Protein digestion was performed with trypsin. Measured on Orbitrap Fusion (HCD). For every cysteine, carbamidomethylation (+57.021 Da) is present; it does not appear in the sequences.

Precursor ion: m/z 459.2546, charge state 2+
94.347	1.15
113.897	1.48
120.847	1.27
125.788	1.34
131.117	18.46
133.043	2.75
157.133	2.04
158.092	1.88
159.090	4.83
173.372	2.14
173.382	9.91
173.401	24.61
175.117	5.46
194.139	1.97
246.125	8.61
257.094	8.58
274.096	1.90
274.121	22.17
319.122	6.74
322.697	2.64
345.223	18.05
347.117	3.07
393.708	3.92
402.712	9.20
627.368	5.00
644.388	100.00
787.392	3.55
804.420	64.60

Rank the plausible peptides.
ICWLGLR - good

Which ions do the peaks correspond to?
175.117 [y1]; 345.223 [y3]; 644.388 [y5]; 322.697 [y5++]; 804.420 [y6]; 402.712 [y6++]; 274.121 [b2]; 158.092 [y1-NH3]; 627.368 [y5-NH3]; 787.392 [y6-NH3]; 246.125 [a2]; 319.122 [int(CW-CO)]; 347.117 [int(CW)]; 133.043 [C(cam) immonium]; 159.090 [W immonium]

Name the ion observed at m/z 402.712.
m/z 402.712, ion y6++, the last 6 residues (CWLGLR), charge 2+.

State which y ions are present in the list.
y1, y3, y5 and y6.